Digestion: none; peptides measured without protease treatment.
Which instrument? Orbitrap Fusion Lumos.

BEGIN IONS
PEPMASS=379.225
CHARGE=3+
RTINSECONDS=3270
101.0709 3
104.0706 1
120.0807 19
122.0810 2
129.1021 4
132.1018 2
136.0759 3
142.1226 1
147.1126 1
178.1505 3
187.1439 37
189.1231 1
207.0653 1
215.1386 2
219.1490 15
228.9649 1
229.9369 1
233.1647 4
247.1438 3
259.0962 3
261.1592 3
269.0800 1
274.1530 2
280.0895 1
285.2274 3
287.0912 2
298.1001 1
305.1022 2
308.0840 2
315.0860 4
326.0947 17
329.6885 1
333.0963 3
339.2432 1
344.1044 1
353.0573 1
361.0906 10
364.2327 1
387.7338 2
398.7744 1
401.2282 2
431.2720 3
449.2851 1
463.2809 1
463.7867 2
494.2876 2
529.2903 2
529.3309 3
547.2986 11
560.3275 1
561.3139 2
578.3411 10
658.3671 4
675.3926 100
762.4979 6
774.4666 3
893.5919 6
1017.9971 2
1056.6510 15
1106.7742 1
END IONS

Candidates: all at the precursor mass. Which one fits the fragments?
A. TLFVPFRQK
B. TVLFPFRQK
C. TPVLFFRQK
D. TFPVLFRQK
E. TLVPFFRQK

The answer is A, TLFVPFRQK. How many b and y ions does each candidate match? 7 for A, 4 for B, 3 for C, 3 for D and 4 for E.

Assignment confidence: 0.99
Peak annotations: {"y5": 675.3926, "a2": 187.1439, "imm(F)": 120.0807, "internal-FV-CO": 219.1490, "y4": 578.3411, "internal-LF-CO": 233.1647, "y1-H2O": 129.1021, "y5-NH3": 658.3671, "y3": 431.2720, "internal-FV": 247.1438, "imm(Q)": 101.0709, "internal-LF": 261.1592, "y6": 774.4666, "b2": 215.1386, "internal-PFR": 401.2282, "y4-NH3": 561.3139, "y6^2": 387.7338, "internal-PFRQ": 529.2903, "y4-H2O": 560.3275, "y1": 147.1126, "y5-NH3^2": 329.6885}